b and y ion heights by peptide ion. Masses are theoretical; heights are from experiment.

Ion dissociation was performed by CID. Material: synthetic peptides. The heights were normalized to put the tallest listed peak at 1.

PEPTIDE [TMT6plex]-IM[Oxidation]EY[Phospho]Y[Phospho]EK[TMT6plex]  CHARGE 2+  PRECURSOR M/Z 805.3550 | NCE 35
> 343.2543(1.00) <b1>
> 376.2757(0.46) <y1>
> 490.2897(0.17) <b2>
> 505.3183(0.07) <y2>
> 619.3323(0.17) <b3>
> 634.2314(0.06) <y6^2>
> 748.3480(0.37) <y3>
> 862.3619(0.05) <b4>
> 991.3776(0.29) <y4>
> 1105.3916(0.12) <b5>
> 1120.4203(0.02) <y5>
> 1234.4342(0.32) <b6>
> 1267.4557(0.46) <y6>

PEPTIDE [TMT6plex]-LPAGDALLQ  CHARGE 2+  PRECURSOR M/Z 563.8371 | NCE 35
> 260.1605(0.28) <y2>
> 343.2543(0.25) <b1>
> 373.2445(0.04) <y3>
> 440.3070(0.03) <b2>
> 444.2816(0.04) <y4>
> 511.3441(0.06) <b3>
> 616.3301(0.04) <y6>
> 683.3926(0.03) <b5>
> 754.4297(0.09) <b6>
> 784.4199(0.17) <y8>
> 867.5137(0.61) <b7>
> 980.5978(1.00) <b8>

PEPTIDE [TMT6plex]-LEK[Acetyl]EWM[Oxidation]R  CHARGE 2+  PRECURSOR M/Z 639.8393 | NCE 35
> 322.1544(0.01) <y2>
> 343.2543(0.12) <b1>
> 386.2261(0.01) <b4^2>
> 472.2969(0.35) <b2>
> 479.2658(0.06) <b5^2>
> 508.2337(0.28) <y3>
> 552.7835(0.04) <b6^2>
> 642.4024(0.08) <b3>
> 771.4450(1.00) <b4>
> 807.3818(0.17) <y5>
> 936.4244(0.12) <y6>
> 957.5243(0.30) <b5>
> 1104.5597(0.11) <b6>

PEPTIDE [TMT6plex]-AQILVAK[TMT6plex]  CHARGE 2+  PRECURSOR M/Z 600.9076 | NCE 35
> 301.2073(0.39) <b1>
> 376.2757(0.52) <y1>
> 429.2659(0.71) <b2>
> 447.3128(0.89) <y2>
> 450.8076(0.01) <y6^2>
> 542.3500(0.70) <b3>
> 546.3813(0.71) <y3>
> 655.4340(0.76) <b4>
> 659.4653(1.00) <y4>
> 754.5024(0.69) <b5>
> 772.5494(0.48) <y5>
> 825.5396(0.31) <b6>
> 900.6080(0.39) <y6>

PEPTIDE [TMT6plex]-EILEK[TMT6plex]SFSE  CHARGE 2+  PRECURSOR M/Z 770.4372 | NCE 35
> 359.2128(0.42) <b1>
> 472.2969(0.33) <b2>
> 536.3444(0.32) <b5^2>
> 579.8604(0.28) <b6^2>
> 585.3809(0.26) <b3>
> 591.3344(0.01) <y8^2>
> 653.3946(0.04) <b7^2>
> 696.9106(1.00) <b8^2>
> 714.4235(0.41) <b4>
> 826.4508(0.41) <y5>
> 955.4934(0.28) <y6>
> 1068.5775(0.41) <y7>
> 1071.6814(0.03) <b5>
> 1181.6615(0.33) <y8>